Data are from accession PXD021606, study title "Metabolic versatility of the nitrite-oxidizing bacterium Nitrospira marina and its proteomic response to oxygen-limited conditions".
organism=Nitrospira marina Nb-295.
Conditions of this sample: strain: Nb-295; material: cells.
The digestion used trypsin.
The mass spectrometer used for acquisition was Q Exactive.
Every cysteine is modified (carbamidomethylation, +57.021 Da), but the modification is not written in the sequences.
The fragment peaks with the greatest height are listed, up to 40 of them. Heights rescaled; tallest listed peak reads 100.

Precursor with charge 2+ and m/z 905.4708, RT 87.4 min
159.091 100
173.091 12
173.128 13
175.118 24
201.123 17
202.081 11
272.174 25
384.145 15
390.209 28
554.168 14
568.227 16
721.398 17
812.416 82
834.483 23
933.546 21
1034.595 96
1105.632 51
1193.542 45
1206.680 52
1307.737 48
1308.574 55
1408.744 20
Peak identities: 175.118 y1 +R, 721.398 y6, 834.483 y7 +L, 933.546 y8 +V, 1034.595 y9 +T, 1105.632 y10 +A, 1206.680 y11 +T, 1307.737 y12 +T, 173.091 b2 +TA, 384.145 b5-H2O, 173.128 internal TV-CO, 201.123 internal TV
Suggested sequence: TAGDGTTTATVLAQAIYR
Confidence: firm
Modifications: none; Molecular formula: C77H128N22O28; Error: +0.1 ppm; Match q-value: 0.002; Specificity: one end was not made by the enzyme